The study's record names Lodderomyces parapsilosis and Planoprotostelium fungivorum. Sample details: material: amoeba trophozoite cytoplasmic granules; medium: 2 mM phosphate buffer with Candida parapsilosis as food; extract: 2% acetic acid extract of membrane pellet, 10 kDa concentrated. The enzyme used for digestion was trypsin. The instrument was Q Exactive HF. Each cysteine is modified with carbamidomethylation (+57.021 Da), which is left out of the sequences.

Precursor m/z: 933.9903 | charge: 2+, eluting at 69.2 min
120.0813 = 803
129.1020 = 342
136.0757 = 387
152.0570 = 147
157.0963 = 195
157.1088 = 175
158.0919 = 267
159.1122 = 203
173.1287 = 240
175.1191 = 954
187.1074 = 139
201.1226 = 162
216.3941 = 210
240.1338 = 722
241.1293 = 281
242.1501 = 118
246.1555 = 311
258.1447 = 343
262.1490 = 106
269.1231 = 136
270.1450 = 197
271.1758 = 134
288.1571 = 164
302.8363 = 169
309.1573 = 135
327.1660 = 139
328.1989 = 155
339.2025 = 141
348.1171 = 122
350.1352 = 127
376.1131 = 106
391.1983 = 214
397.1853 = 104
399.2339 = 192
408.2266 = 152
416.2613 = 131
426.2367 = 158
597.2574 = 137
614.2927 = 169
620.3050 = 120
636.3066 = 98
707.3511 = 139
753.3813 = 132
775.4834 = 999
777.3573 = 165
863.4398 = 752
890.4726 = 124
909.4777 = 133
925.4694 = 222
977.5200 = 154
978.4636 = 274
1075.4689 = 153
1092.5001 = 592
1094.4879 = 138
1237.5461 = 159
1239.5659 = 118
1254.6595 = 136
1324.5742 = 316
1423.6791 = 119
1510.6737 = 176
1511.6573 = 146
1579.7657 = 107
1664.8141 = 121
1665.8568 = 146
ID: REQAEYISDFVIAGLR
Conf.: good, 90%
Modifications: none
Formula: C83H131N23O26
Mass error: +1.3 ppm
Explained intensity: 45%
Source protein: Ice nucleation protein (PROFUN_00189, A0A2P6P0Y4)
Location: 420-435
Species: Planoprotostelium fungivorum
Ion assignments:
175.12 y1
416.26 y4
775.48 y7
614.29 b5
777.36 b6
1092.50 b9
1239.57 b10
1579.77 b14
157.11 y1-H2O
158.09 y1-NH3
271.18 y2-NH3
328.20 y3-NH3
399.23 y4-NH3
269.12 b2-NH3
397.19 b3-NH3
597.26 b5-NH3
1075.47 b9-NH3
925.47 parent-NH3++
173.13 int IS-CO
201.12 int IS
242.15 int IAG
350.14 int SDF
120.08 Imm-F
136.08 Imm-Y
Apparently also in the isolation window: GVTVSVSSGDDGVANFEAR [z=2] - b2 157.10, y2 246.16, b3 258.14, y5 636.31, y6 707.35, y8 863.44, y9 978.46, y12 1237.55, y13 1324.57, y15 1510.67